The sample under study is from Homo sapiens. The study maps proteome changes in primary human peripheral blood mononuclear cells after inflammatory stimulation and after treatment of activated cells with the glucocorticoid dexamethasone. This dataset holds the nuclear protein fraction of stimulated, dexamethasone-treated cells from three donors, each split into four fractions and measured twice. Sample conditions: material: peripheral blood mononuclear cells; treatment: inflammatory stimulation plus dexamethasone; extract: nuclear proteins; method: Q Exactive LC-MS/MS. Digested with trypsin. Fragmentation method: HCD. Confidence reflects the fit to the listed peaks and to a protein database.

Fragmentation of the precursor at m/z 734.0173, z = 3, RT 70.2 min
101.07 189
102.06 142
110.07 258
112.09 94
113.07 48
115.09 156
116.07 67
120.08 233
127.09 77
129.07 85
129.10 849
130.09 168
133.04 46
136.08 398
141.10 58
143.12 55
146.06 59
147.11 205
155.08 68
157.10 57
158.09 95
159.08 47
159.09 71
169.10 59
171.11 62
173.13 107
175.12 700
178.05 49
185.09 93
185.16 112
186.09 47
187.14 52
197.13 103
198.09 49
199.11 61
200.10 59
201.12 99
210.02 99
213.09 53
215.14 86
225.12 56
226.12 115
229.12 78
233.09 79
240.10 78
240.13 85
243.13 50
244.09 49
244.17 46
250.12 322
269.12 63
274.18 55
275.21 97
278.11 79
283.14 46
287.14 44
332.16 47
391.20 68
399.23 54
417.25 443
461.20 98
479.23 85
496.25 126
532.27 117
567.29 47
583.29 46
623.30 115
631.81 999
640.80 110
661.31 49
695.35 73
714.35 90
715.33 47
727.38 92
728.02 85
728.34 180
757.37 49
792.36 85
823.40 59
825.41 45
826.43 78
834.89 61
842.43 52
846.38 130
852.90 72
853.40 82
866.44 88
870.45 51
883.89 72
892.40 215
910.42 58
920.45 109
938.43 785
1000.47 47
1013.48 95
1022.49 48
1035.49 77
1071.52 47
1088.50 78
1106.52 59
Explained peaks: 175.12 = y1 +R, 417.25 = y3 +IE, 532.27 = y4 +D, 661.31 = y5 +E, 792.36 = y6 +M, 920.45 = y7 +K, 1035.49 = y8 +D, 631.81 = y10++ +AR, 852.90 = y14++, 910.42 = y15++ +D, 225.12 = b2 +[Gln->pyro-Glu]-QL, 496.25 = b4 +RD, 567.29 = b5 +A, 695.35 = b6 +Q, 823.40 = b7 +Q, 938.43 = b8 +D, 583.29 = b10++ +AR, 640.80 = b11++ +D, 834.89 = b14++ +KME, 892.40 = b15++ +D, 1013.48 = b17++ +IE, 158.09 = y1-NH3, 287.14 = y2-NH3, 399.23 = y3-H2O, 623.30 = y10-NH3++, 479.23 = b4-NH3, 461.20 = b8-NH3++, 883.89 = b15-NH3++, 197.13 = a2, 728.02 = p-H2O+++, 728.34 = p-NH3+++, 200.10 = int. AQ, 201.12 = int. DI-CO, 215.14 = int. IE-CO, 229.12 = int. DI, 243.13 = int. IE, 244.09 = int. QD, 101.07 = immonium Q, 102.06 = immonium E, 112.09 = immonium R-NH3, 853.40 = y14++ isotope
Ranked matches:
1) [Gln->pyro-Glu]-QLRDAQQDARDKMEDIER (near certain, 99%)
Modifications: cyclisation to pyroglutamate on the N-terminus
Elemental formula: C88H146N30O34S
Monoisotopic mass: 2199.0338 Da
Intensity explained: 51%
Protein match: Structural maintenance of chromosomes protein 3 (SMC3, Q9UQE7)
Neutral mass: 2199.030 Da
Order not shown by the fragments: Q1-L2, A9-R10, I16-E17